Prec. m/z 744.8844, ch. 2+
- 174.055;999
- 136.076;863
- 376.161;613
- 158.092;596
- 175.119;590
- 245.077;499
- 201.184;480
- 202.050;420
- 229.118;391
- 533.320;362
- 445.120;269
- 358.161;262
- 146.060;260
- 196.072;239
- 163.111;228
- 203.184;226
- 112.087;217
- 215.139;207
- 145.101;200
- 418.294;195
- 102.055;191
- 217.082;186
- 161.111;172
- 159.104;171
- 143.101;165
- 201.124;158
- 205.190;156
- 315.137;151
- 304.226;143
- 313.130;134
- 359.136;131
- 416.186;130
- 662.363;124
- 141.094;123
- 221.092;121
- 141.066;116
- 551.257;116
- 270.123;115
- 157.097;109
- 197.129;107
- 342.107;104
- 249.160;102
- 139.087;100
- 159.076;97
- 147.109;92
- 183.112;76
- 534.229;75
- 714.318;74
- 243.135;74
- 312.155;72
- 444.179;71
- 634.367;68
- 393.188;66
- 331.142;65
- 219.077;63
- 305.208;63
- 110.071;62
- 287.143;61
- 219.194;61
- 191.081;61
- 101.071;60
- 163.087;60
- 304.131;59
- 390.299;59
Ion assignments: 175.119 [y1], 393.188 [y2], 551.257 [y4], 714.318 [y5], 418.294 [b1], 533.320 [b2], 662.363 [b3], 158.092 [y1-NH3], 376.161 [y2-NH3], 534.229 [y4-NH3], 390.299 [a1], 634.367 [a3], 358.161 [internal DEL], 102.055 [imm E], 112.087 [imm R-NH3], 136.076 [imm Y], 305.208 [cleaved tag]
Candidate: (+304.21)-LDELYGTW(+31.99)R
Confidence: very likely, 90%
Modified residues: an iTRAQ 8-plex tag on the N-terminus and dioxidation on W8; Molecular formula: C60[13C]7H101N16[15N]O21; Calculated mass: 1487.7563 Da; Mass error: -1.4 ppm; Backbone bonds with an ion: 7 of 8; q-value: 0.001; Measured neutral mass: 1487.754 Da; Residues the ladder does not order: G6-T7

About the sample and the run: Organism: Rattus rattus. Sample details: material: INS-1E insulinoma cells; strain: INS-1E. The peptides come from proteins digested with trypsin. For these measurements the instrument was LTQ Orbitrap Velos and fragmentation was done by HCD.